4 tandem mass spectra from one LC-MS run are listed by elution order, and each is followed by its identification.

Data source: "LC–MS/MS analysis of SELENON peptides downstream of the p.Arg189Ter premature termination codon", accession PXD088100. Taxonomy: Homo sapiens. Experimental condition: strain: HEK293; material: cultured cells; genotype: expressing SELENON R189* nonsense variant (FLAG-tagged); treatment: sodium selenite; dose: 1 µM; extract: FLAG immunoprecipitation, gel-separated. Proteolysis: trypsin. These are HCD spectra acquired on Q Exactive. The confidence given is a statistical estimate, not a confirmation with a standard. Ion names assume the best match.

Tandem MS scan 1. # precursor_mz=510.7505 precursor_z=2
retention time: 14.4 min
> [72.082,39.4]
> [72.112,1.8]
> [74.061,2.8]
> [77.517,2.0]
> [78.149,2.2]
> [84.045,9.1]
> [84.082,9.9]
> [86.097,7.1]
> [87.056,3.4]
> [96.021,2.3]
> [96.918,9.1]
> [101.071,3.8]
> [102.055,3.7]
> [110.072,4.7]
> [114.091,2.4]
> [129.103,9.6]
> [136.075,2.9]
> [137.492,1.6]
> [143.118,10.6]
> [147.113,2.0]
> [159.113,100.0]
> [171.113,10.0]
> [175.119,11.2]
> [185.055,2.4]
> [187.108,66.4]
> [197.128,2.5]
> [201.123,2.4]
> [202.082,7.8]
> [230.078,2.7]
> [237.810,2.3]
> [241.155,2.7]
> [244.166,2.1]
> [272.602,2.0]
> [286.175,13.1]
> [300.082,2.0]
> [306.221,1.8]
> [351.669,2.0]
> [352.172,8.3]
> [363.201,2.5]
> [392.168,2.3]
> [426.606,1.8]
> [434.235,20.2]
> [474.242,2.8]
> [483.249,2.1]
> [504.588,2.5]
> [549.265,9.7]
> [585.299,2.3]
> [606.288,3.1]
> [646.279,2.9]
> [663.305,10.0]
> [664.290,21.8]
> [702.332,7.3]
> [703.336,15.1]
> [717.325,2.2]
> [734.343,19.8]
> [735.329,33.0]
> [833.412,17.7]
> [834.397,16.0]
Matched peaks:
- 175.119: y(1)
- 363.201: y(3)
- 434.235: y(4)
- 549.265: y(5)
- 664.290: y(6)
- 735.329: y(7)
- 834.397: y(8)
- 187.108: b(2)
- 286.175: b(3)
- 646.279: y(6)-H2O
- 159.113: a(2)
- 143.118: internal-VA-CO
- 171.113: internal-VA
- 72.082: Imm-V
- 74.061: Imm-T
Candidates, best first:
* SVVAN(deam)DASTR | high, 98%
Calculated monoisotopic mass: 1019.4884 Da; Measured neutral mass: 1019.486 Da; Order not shown by the fragments: S1-V2, S8-T9

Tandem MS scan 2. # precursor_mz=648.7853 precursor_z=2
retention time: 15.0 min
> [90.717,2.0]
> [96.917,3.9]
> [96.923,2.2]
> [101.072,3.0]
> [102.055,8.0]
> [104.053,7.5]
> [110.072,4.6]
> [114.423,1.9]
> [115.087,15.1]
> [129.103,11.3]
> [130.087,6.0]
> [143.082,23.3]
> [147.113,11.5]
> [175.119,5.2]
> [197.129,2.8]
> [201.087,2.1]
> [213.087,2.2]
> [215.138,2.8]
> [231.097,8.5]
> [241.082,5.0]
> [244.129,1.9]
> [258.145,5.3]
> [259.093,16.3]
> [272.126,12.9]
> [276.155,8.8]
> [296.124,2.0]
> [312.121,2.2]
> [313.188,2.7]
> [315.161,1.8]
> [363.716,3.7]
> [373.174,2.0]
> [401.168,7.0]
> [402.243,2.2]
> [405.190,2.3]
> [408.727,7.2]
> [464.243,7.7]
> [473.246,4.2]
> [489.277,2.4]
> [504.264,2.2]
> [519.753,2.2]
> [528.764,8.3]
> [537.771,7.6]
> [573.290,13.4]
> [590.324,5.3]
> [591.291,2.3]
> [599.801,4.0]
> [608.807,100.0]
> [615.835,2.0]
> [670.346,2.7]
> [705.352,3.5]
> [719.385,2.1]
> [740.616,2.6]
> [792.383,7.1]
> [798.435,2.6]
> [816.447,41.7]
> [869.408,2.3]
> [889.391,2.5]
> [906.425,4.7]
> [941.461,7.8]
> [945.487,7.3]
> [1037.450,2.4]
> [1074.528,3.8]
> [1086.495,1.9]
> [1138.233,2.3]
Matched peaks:
- 175.119: y(1)
- 402.243: y(3)
- 489.277: y(4)
- 590.324: y(5)
- 705.352: y(6)
- 792.383: y(7)
- 906.425: y(8)
- 259.093: b(2)
- 889.391: y(8)-NH3
- 241.082: b(2)-H2O
- 102.055: a(1)
- 231.097: a(2)
- 101.072: Imm-Q
- 104.053: Imm-M
Candidates, best first:
* EEMNSDTSVQR as its M+1 isotope | high, 98%
Calculated monoisotopic mass: 1294.5459 Da; Measured neutral mass: 1295.556 Da (M+1 peak); Order not shown by the fragments: V9-Q10

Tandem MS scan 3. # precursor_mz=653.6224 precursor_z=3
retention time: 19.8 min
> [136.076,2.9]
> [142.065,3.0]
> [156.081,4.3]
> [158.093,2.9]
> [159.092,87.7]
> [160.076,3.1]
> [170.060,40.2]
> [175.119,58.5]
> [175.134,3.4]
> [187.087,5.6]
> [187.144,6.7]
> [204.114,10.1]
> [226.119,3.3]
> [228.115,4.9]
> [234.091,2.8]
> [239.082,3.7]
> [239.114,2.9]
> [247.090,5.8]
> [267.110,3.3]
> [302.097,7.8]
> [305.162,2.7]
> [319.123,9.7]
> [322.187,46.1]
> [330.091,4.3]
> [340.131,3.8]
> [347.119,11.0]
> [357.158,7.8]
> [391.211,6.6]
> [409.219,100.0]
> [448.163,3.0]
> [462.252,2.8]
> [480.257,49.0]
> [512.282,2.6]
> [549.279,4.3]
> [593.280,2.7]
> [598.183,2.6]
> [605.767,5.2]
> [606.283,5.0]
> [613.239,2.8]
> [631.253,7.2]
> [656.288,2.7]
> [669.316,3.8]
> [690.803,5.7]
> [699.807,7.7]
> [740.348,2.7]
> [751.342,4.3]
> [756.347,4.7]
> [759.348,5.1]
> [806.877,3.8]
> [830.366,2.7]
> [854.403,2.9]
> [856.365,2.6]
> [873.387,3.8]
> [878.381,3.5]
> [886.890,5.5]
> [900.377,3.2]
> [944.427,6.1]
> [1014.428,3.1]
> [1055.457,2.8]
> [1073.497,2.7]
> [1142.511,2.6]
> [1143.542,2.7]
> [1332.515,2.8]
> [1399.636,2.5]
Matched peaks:
- 175.119: y(1)
- 322.187: y(2)
- 409.219: y(3)
- 480.257: y(4)
- 631.253: y(5)
- 759.348: y(6)
- 873.387: y(7)
- 944.427: y(8)
- 605.767: y(10)^2+
- 656.288: y(11)^2+
- 699.807: y(12)^2+
- 756.347: y(13)^2+
- 806.877: y(14)^2+
- 886.890: y(15)^2+
- 347.119: b(2)
- 448.163: b(3)
- 158.093: y(1)-NH3
- 305.162: y(2)-NH3
- 391.211: y(3)-H2O
- 462.252: y(4)-H2O
- 613.239: y(5)-H2O
- 856.365: y(7)-NH3
- 1055.457: y(9)-H2O
- 690.803: y(12)-H2O^2+
- 878.381: y(15)-NH3^2+
- 319.123: a(2)
- 239.114: internal-TH
- 267.110: internal-HE
- 159.092: Imm-W
Candidates, best first:
* WC(cam)TISTHEANKC(triox)ASFR | fairly high, 90%
Calculated monoisotopic mass: 1957.8411 Da; Measured neutral mass: 1957.845 Da; Order not shown by the fragments: H7-E8

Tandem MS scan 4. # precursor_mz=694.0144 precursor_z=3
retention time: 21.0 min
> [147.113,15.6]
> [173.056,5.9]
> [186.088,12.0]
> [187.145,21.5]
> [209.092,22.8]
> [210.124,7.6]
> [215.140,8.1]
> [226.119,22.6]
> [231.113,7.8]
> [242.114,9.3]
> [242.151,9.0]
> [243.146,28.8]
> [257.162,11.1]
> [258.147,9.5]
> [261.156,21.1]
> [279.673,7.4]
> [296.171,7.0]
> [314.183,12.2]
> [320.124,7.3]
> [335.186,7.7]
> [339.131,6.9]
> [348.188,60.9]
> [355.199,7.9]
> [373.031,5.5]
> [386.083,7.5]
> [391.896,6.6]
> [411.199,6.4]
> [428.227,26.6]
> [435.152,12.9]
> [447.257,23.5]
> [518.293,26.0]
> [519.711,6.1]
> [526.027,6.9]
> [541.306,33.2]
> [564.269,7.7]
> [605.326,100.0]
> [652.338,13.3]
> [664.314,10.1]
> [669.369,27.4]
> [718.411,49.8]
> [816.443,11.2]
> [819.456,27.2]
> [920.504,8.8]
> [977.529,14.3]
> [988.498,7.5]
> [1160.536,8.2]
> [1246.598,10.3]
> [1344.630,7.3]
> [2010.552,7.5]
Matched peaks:
- 147.113: y(1)
- 261.156: y(2)
- 348.188: y(3)
- 447.257: y(4)
- 518.293: y(5)
- 605.326: y(6)
- 718.411: y(7)
- 819.456: y(8)
- 920.504: y(9)
- 977.529: y(10)
- 243.146: b(2)
- 314.183: b(3)
- 428.227: b(4)
- 541.306: b(5)
- 669.369: b(6)
- 335.186: b(6)^2+
- 816.443: b(7)
- 1160.536: b(11)
- 1246.598: y(13)-H2O
- 226.119: b(2)-NH3
- 296.171: b(3)-H2O
- 411.199: b(4)-NH3
- 652.338: b(6)-NH3
- 1344.630: b(13)-H2O
- 173.056: internal-GD
- 186.088: internal-AN
- 187.145: internal-TI-CO
- 215.140: internal-TI
- 242.151: internal-IQ
- 258.147: internal-SAV
- 320.124: internal-FGD
- 435.152: internal-FGDN(deam)
Candidates, best first:
* NKANIQFGDN(deam)GTTISAVSNK | fairly high, 90%
Calculated monoisotopic mass: 2079.0233 Da; Measured neutral mass: 2079.021 Da; Order not shown by the fragments: N1-K2, G8-N10